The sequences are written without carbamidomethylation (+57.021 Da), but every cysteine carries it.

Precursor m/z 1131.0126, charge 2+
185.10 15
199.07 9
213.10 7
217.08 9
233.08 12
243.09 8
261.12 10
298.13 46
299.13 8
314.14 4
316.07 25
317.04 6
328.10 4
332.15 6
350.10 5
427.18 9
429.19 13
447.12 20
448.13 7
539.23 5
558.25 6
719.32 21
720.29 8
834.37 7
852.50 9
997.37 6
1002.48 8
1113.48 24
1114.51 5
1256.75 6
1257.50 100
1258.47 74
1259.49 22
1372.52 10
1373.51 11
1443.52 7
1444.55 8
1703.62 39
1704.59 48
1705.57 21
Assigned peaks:
y1 185.10
b2-H2O 199.07
b2 217.08
b3-H2O 298.13
y2 314.14
b3 316.07
y3 427.18
b4 429.19
y4-NH3 539.23
b5 558.25
y5 719.32
y5 13C 720.29
y6 834.37
y13 2+ 852.50
y7 997.37
y9 1257.50
y9 13C 1258.47
y10 1372.52
y11 1443.52
y11 13C 1444.55
y13 1703.62
y13 13C 1704.59
Interpretation: DTVLEPYADPYYDYEIER[Label:13C(6)15N(4)]
How sure: 0.99
Chemical formula: C97[13C]6H143N17[15N]4O36; Precursor mass error: +0.8 ppm; Intensity explained: 71%; Taxon: Homo sapiens; Stretches of unproven order: D1-T2, P6-Y7, P10-Y11, Y14-E15

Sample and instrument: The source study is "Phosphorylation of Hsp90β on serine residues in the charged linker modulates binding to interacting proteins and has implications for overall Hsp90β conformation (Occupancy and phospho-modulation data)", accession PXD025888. Sample species: Homo sapiens. Tandem mass spectra were obtained on Orbitrap Fusion. Expect fragment mass errors of up to 0.5 m/z.